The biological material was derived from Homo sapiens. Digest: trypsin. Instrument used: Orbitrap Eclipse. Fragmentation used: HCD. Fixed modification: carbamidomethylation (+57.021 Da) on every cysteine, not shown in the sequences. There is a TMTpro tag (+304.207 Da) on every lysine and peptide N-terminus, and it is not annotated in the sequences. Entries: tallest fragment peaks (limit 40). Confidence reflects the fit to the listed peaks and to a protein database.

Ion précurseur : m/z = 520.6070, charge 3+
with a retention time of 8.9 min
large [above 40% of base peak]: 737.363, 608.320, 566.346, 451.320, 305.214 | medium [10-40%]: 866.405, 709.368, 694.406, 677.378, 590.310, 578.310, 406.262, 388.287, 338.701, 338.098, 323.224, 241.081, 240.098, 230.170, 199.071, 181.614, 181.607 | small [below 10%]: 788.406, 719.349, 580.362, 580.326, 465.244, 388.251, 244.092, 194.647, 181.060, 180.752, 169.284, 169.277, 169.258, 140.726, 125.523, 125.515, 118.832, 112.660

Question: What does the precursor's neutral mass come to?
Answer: 1558.799 Da, the result of (m/z minus 1.00728) times 3.

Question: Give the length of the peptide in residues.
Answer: 8 residues.

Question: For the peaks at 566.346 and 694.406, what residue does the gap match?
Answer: The residue mass of glutamine (Q) is 128.059, which matches the gap of 128.060.

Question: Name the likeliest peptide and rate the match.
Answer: TDSEEQDK
Probability correct: 99%

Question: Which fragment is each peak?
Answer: 244.092: QD internal, 305.214: tag ion, 338.701: y3-H2O++, 406.262: b1, 451.320: y1, 566.346: y2, 580.326: a3, 590.310: b3-H2O, 608.320: b3, 677.378: y3-NH3, 694.406: y3, 709.368: a4, 719.349: b4-H2O, 737.363: b4, 866.405: b5

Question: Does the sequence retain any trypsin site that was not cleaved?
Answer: Missed sites: 0.

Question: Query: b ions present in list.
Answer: b1, b3, b4 and b5.

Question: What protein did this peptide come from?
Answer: DNA polymerase epsilon subunit 3 (POLE3, Q9NRF9), residues 114 to 121.

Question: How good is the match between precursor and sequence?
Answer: The theoretical value, m/z 520.6063, yields a relative error of +1.3 ppm.